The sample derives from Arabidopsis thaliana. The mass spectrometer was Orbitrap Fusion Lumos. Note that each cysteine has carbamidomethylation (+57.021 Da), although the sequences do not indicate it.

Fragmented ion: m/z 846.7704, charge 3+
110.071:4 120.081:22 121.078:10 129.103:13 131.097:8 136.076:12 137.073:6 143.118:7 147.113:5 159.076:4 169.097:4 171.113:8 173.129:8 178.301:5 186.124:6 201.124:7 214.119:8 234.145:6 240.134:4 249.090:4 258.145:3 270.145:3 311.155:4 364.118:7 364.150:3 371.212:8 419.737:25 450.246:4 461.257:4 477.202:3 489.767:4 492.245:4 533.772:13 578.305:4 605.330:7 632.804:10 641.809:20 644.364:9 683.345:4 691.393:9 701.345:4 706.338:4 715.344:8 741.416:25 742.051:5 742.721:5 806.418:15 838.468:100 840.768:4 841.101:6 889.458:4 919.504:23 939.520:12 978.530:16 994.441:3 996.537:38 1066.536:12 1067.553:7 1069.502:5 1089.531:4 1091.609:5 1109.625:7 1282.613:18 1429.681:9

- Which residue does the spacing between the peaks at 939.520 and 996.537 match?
  Difference 57.017, in line with glycine (G) (residue mass 57.021).

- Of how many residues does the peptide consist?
  Peptide length = 23 residues.

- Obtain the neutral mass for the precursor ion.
  2537.289 Da, found by subtracting 1.00728 from the m/z and multiplying the difference by 3.

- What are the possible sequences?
  NVVHQLDIM(ox)TDFLGTPPPEAISK
Estimated probability: 0.99

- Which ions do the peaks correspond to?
  110.071 imm(H), 120.081 imm(F), 129.103 y1-H2O, 143.118 int(LG-CO), 147.113 y1, 159.076 int(GT), 171.113 int(LG), 186.124 a2, 201.124 y4-NH3 2+, 214.119 b2, 234.145 y2, 249.090 int(M(ox)T), 364.118 int(M(ox)TD), 364.150 int(TDF), 371.212 y7 2+, 419.737 y8 2+, 450.246 b4, 461.257 y9-H2O 2+, 477.202 int(DIM(ox)T), 489.767 y10-H2O 2+, 492.245 int(PPPEA), 533.772 b9 2+, 578.305 b5, 605.330 int(PPPEAI), 632.804 b11-H2O 2+, 641.809 b11 2+, 644.364 y6, 691.393 b6, 706.338 b12-H2O 2+, 715.344 b12 2+, 741.416 y7, 742.721 y20 3+, 806.418 b7, 838.468 y8, 840.768 prec-H2O 3+, 841.101 prec-NH3 3+, 919.504 b8, 939.520 y9, 978.530 y10-H2O, 996.537 y10, 1066.536 b9, 1067.553 b9 iso1, 1091.609 y11-H2O, 1109.625 y11, 1282.613 b11, 1429.681 b12